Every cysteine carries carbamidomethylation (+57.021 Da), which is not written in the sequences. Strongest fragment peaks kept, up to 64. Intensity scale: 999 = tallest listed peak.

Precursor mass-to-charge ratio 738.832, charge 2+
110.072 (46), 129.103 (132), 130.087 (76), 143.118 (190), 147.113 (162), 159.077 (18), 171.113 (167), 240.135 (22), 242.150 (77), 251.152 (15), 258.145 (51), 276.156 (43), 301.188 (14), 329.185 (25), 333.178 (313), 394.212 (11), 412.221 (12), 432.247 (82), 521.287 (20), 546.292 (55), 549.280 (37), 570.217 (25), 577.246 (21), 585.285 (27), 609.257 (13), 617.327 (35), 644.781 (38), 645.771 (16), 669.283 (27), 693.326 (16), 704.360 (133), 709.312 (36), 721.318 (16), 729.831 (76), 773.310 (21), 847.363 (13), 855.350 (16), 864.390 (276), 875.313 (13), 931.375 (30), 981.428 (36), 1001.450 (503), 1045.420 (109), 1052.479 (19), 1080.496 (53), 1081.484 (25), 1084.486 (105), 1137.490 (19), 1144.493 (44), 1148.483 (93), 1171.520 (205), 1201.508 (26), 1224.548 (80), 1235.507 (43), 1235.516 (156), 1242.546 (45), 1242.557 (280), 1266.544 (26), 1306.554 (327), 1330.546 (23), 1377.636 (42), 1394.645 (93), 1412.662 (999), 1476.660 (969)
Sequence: GIASM[+15.9949]HCSANVGEK
Confidence: 0.99
Alternative assignments: none in contention
Chemical formula: C58H97N19O22S2; Theoretical neutral mass: 1475.6497 Da; Intensity explained: 76%; Bonds covered: 12 of 13
Labelled peaks:
110.072 → imm(H)
129.103 → y1-H2O
130.087 → y1-NH3
143.118 → a2
147.113 → y1
159.077 → int. AS
171.113 → b2
242.150 → b3
258.145 → y2-H2O
276.156 → y2
301.188 → a4
329.185 → b4
333.178 → y3
412.221 → b5-CH4SO
432.247 → y4
546.292 → y5
549.280 → b6-CH4SO
609.257 → y11-H2O(2+)
617.327 → y6
644.781 → y12-H2O(2+)
704.360 → y7
709.312 → b7-CH4SO
729.831 → precursor-H2O(2+)
773.310 → b7
847.363 → y8-NH3
864.390 → y8
931.375 → b9
981.428 → b10-CH4SO
1001.450 → y9
1045.420 → b10
1080.496 → b11-CH4SO
1084.486 → y10-CH4SO
1144.493 → b11
1148.483 → y10
1171.520 → y11-CH4SO
1201.508 → b12
1235.516 → y11
1242.557 → y12-CH4SO
1306.554 → y12
1330.546 → b13
1476.660 → precursor

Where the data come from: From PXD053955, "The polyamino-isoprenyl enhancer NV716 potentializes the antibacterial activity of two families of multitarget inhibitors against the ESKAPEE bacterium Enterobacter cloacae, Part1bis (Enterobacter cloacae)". Sample source (organism): Enterobacter cloacae. Sample details: strain: ATCC 23355; material: cell lysate; extract: streptavidin enrichment of click-labelled proteins. Protein digestion was performed with trypsin. The peptides were measured on Q Exactive Plus. Where isotope peaks gave a fragment's charge, it was converted to its singly charged m/z.